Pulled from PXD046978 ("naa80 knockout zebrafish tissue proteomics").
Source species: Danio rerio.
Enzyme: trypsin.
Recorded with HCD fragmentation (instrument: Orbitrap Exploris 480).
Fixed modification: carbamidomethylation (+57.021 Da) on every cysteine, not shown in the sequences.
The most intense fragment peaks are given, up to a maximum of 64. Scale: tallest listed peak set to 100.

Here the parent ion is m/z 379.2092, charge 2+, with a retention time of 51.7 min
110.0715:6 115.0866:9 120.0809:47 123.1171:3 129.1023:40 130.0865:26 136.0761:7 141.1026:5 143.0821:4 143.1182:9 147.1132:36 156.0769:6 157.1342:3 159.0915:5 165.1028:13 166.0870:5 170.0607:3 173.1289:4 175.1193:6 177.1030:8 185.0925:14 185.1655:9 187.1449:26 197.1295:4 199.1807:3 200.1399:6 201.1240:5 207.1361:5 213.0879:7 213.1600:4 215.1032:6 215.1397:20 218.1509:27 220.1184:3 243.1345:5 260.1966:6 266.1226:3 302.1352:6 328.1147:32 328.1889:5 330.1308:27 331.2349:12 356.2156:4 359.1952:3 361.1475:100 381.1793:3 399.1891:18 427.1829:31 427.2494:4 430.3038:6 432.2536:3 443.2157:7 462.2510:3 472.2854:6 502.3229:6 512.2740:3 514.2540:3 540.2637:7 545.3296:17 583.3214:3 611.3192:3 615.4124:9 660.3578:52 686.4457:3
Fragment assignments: 147.1132: y1, 218.1509: y2, 331.2349: y3, 430.3038: y4, 545.3296: y5, 660.3578: y6, 213.0879: b2, 328.1147: b3, 427.1829: b4, 540.2637: b5, 129.1023: y1-H2O, 130.0865: y1-NH3, 200.1399: y2-H2O, 201.1240: y2-NH3, 185.0925: a2, 399.1891: a4, 512.2740: a5, 328.1889: int DVI, 330.1308: int DDV, 443.2157: int DDVI
Match: PDDVIAK (near certain, 99%)
Modifications: none
Elemental formula: C33H56N8O12
Precursor mass error: +2.7 ppm
Matched intensity: 49%
Backbone bonds with an ion: 6 of 6
Neutral mass: 756.404 Da
Cleavage: one end was not made by the enzyme
Order taken from the database: none